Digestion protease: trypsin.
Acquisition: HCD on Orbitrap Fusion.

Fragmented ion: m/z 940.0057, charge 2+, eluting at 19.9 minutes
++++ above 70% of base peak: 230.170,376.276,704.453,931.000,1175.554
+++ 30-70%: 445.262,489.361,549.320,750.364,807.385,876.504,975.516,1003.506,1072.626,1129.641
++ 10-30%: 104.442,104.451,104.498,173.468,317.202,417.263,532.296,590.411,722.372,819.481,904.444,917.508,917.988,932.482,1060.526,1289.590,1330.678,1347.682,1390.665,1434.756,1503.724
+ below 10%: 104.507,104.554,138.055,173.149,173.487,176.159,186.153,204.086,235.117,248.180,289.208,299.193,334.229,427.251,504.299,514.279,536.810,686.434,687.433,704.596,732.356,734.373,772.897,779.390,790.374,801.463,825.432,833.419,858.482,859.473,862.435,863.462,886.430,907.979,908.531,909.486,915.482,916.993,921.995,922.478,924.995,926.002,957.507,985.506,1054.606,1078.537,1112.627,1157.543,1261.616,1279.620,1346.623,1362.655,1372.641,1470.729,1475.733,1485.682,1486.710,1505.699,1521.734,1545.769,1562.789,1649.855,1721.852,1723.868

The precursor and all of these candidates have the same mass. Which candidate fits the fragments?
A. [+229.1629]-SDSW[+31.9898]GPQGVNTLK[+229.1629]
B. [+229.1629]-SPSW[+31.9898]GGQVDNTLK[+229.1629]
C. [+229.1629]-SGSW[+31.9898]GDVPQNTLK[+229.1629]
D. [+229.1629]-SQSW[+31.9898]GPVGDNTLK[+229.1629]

Result: D, [+229.1629]-SQSW[+31.9898]GPVGDNTLK[+229.1629].

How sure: 0.90
Marked peaks: 376.276 = y1 | 489.361 = y2 | 590.411 = y3 | 704.453 = y4 | 819.481 = y5 | 876.504 = y6 | 1072.626 = y8 | 536.810 = y8²⁺ | 1129.641 = y9 | 1434.756 = y11 | 1562.789 = y12 | 317.202 = b1 | 445.262 = b2 | 532.296 = b3 | 750.364 = b4 | 807.385 = b5 | 904.444 = b6 | 1003.506 = b7 | 1060.526 = b8 | 1175.554 = b9 | 1289.590 = b10 | 1390.665 = b11 | 1503.724 = b12 | 686.434 = y4-H2O | 687.433 = y4-NH3 | 801.463 = y5-H2O | 858.482 = y6-H2O | 859.473 = y6-NH3 | 1054.606 = y8-H2O | 1112.627 = y9-NH3 | 1330.678 = y10-NH3 | 1545.769 = y12-NH3 | 772.897 = y12-H2O²⁺ | 427.251 = b2-H2O | 514.279 = b3-H2O | 732.356 = b4-H2O | 886.430 = b6-H2O | 985.506 = b7-H2O | 1157.543 = b9-H2O | 1372.641 = b11-H2O | 1486.710 = b12-NH3 | 289.208 = a1 | 417.263 = a2 | 504.299 = a3 | 722.372 = a4 | 779.390 = a5 | 975.516 = a7 | 1362.655 = a11 | 1475.733 = a12 | 931.000 = p-H2O²⁺ | 230.170 = cleaved tag